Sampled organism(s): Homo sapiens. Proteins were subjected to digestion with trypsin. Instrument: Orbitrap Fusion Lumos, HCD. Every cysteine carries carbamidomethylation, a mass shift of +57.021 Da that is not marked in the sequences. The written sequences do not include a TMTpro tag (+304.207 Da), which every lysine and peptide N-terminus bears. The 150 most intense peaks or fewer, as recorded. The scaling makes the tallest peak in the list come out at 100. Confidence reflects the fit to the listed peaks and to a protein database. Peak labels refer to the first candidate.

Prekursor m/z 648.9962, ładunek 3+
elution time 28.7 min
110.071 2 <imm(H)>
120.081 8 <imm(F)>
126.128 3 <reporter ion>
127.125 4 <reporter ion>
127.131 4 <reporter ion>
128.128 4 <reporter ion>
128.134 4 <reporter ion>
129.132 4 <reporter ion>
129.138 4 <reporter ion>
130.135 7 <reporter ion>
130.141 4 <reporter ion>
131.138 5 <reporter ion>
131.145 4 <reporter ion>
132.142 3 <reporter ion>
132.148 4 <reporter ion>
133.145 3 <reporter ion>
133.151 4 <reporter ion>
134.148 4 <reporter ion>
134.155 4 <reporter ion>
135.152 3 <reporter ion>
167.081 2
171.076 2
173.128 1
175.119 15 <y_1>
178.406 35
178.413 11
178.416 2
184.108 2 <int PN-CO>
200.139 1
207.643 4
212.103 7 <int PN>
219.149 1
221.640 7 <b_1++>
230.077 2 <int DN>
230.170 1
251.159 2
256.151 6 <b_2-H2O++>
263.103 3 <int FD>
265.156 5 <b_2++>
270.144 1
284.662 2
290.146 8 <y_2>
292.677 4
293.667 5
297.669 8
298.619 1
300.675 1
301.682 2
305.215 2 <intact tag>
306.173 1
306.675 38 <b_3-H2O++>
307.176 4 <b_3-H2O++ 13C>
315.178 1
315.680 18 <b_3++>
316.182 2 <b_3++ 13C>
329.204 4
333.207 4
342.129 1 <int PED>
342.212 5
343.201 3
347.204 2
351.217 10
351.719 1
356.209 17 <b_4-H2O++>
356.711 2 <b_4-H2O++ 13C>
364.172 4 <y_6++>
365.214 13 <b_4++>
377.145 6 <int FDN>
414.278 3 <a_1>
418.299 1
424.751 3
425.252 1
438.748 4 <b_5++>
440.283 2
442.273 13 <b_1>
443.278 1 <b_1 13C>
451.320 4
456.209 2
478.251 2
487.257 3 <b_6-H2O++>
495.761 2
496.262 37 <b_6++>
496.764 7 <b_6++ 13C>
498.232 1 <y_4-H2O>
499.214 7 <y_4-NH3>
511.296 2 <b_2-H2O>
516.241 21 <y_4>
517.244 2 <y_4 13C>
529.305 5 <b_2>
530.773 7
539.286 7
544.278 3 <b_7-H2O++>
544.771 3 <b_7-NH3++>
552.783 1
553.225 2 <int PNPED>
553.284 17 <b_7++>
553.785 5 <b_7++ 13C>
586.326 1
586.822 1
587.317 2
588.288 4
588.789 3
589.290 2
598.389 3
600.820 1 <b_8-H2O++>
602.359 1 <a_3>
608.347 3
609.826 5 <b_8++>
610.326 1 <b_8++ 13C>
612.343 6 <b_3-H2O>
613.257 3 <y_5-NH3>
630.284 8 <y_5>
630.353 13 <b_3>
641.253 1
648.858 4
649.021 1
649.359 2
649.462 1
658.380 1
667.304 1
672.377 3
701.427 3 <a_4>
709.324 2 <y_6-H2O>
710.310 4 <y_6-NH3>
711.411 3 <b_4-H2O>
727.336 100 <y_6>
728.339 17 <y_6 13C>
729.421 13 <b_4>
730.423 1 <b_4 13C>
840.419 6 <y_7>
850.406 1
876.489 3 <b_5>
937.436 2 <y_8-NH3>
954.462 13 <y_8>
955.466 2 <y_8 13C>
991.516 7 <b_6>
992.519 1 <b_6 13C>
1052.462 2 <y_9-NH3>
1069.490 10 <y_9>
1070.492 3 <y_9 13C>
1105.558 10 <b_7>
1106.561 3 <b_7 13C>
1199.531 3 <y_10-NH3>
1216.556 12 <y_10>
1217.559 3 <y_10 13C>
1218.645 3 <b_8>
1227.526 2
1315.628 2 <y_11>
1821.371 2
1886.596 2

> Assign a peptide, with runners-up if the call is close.
HSTVFDNLPNPEDR
Reliability: 0.99
Other possibilities: -

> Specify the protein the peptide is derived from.
Serotransferrin (TF, Q29443, Bos taurus), residues 230 to 243.

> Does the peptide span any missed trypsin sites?
Missed cleavages: none.

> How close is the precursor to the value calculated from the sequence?
Calc. m/z 648.9960, error +0.3 ppm.